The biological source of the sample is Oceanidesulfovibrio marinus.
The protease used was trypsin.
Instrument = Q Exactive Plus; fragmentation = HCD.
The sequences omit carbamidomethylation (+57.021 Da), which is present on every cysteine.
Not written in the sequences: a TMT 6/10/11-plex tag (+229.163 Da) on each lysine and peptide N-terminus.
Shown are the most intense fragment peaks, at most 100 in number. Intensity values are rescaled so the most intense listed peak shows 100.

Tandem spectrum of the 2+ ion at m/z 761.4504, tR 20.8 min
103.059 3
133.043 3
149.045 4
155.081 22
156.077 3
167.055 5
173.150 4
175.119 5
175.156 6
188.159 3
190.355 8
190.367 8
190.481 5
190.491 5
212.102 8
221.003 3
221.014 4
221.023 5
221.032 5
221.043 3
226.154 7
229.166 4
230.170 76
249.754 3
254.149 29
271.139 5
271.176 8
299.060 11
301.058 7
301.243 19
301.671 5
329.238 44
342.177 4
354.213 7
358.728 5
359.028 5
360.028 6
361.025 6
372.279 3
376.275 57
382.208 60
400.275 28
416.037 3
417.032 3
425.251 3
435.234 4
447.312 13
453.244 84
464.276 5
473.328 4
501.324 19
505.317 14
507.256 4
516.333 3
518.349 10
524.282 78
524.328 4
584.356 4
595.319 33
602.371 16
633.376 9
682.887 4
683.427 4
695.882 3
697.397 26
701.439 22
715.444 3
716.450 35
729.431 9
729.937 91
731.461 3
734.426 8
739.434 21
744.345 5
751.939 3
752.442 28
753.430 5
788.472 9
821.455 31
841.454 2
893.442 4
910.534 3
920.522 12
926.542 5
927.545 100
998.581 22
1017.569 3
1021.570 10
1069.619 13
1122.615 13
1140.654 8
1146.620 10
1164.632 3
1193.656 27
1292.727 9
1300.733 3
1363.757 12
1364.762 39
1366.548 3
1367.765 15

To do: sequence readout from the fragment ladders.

Neutral mass 1520.886 Da (precursor m/z 761.4504, 2+).

Reading the y ions from the C-terminus, with water plus a proton (19.018) as the start:
y1 376.275: +357.257 = K(+229.16)
y2 505.317: +129.042 = E
y3 633.376: +128.059 = Q
y4 734.426: +101.050 = T
y5 821.455: +87.029 = S
y6 920.522: +99.067 = V
y7 1021.570: +101.048 = T
y8 1122.615: +101.045 = T
y9 1193.656: +71.041 = A
Intact peptide (MH+) less the final y ion: 328.24 = V with the terminal +229.16

b series, reading in from the N-terminus, initial value a proton (1.007):
b1 329.238: +328.231 = V with the terminal +229.16
b2 400.275: +71.037 = A
b3 501.324: +101.049 = T
b4 602.371: +101.047 = T
b5 701.439: +99.068 = V
b6 788.472: +87.033 = S
b8 1017.569: +229.097 = a gap that could be Q + T
b9 1146.620: +129.051 = E
From: last b ion; to: whole peptide (MH+ - H2O); difference: 357.26 = K(+229.16)

Result: VATTVSTQEK, 1520.882 Da (calculated).

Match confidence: near certain, 99%
Ion assignments:
y(1)	376.275
y(2)	505.317
y(3)	633.376
y(4)	734.426
y(5)	821.455
y(6)	920.522
y(7)	1021.570
y(8)	1122.615
y(9)	1193.656
b(1)	329.238
b(2)	400.275
b(3)	501.324
b(4)	602.371
b(5)	701.439
b(6)	788.472
b(8)	1017.569
b(9)	1146.620
b(4)-H2O	584.356
b(5)-H2O	683.427
a(1)	301.243
a(2)	372.279
a(3)	473.328
precursor-H2O²⁺	752.442
whole tag	230.170